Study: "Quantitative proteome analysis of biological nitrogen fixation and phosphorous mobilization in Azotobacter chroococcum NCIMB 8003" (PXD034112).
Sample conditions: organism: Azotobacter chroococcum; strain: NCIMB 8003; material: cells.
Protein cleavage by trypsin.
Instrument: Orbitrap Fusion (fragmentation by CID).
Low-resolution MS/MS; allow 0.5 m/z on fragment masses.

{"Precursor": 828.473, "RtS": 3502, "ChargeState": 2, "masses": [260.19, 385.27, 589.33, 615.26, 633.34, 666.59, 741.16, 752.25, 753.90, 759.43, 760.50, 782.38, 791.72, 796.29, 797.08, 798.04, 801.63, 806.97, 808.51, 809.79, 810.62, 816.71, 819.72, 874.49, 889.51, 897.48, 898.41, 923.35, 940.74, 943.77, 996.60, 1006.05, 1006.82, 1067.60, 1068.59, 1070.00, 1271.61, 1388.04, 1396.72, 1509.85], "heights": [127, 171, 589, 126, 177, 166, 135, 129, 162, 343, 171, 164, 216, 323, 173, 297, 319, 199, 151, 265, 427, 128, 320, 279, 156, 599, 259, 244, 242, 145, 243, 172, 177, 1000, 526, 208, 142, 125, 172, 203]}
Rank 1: IRDGGVLADVAPTMLK
Confidence: high, 99%
Modified residues: none
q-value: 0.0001
Observed mass: 1654.931 Da
What each peak is:
y2 +LK	260.19
y5 +PTM	589.33
y7 +VA	759.43
y8 +D	874.49
y13	1271.61
b3 +IRD	385.27
b8	782.38
b9 +D	897.48
b10 +V	996.60
b11 +A	1067.60
b13^2 +PT	633.34
b14 +M	1396.72
b15 +L	1509.85
precursor-H2O^2	819.72
y7 iso1	760.50
b9 iso1	898.41
b11 iso1	1068.59